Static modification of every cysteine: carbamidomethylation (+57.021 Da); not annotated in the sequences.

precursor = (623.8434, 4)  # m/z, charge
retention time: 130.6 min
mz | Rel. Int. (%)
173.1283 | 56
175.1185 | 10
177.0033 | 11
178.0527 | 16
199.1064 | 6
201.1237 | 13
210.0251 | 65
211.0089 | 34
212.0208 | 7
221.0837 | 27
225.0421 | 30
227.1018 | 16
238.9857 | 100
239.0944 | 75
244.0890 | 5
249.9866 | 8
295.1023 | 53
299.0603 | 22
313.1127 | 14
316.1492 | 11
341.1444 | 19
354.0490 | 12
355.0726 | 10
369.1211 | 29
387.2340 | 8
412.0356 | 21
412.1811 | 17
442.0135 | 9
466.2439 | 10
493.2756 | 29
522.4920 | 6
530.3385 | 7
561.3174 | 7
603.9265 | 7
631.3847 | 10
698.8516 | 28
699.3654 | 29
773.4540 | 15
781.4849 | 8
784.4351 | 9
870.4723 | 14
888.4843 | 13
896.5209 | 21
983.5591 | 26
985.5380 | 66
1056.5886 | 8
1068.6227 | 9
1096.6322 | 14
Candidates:
* SLDAIVRDLLPENAPDAATQKVR - confident
Modifications: none; Elemental formula: C107H182N32O36; Calculated mass: 2491.3395 Da; Precursor mass error: +2.0 ppm; Share of listed intensity explained: 36%; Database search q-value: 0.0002; Observed mass: 2491.344 Da; Residues the ladder does not order: S1-L2, A4-D8, P11-N13, Q20-V22
Fragment assignments: 985.5380 y9, 173.1283 a2, 493.2756 y9(2+), 698.8516 y13(2+), 983.5591 b9, 341.1444 int PEN, 412.1811 int PENA, 773.4540 y7, 1096.6322 b10, 870.4723 b8, 888.4843 y8, 201.1237 b2, 316.1492 b3, 466.2439 y13(3+), 631.3847 y5, 175.1185 y1, 387.2340 y7(2+), 1056.5886 y10, 530.3385 y4

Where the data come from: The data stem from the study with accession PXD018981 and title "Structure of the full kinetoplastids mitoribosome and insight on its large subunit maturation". The study covers Leishmania tarentolae and Trypanosoma cruzi cruzi. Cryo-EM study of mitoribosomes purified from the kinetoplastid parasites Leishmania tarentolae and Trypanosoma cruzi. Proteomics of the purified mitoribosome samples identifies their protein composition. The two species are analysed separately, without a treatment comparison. Digestion enzyme: trypsin. Instrument = Q Exactive.